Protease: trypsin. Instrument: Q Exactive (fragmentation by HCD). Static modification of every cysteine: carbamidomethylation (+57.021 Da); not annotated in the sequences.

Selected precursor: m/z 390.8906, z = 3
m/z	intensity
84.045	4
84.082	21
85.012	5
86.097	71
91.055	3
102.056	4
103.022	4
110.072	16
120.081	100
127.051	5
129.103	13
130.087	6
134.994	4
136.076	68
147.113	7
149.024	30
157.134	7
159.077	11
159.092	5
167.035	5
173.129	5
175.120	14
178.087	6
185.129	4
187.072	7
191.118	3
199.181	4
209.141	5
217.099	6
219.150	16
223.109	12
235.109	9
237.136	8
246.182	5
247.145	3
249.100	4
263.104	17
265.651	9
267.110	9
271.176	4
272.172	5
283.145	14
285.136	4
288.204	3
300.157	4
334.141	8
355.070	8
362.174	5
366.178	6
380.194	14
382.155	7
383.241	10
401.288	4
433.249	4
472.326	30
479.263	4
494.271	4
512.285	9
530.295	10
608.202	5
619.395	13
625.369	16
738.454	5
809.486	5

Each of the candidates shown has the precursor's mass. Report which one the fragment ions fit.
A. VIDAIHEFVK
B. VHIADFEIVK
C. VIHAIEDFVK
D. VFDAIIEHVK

Answer D: VFDAIIEHVK. Matched b and y ions by option: 2 for A, 3 for B, 2 for C and 9 for D.

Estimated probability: 99%
Annotated peaks: 84.045 (immonium E-H2O), 84.082 (immonium K-NH3), 86.097 (immonium L/I), 102.056 (immonium E), 110.072 (immonium H), 120.081 (immonium F), 129.103 (y1-H2O), 130.087 (y1-NH3), 147.113 (y1), 219.150 (a2), 246.182 (y2), 247.145 (b2), 300.157 (internal-DAI), 334.141 (internal-FDA), 362.174 (b3), 366.178 (internal-EHV), 380.194 (internal-IEH), 383.241 (y3), 479.263 (internal-IEHV), 494.271 (y4-H2O), 512.285 (y4), 625.369 (y5), 738.454 (y6), 809.486 (y7)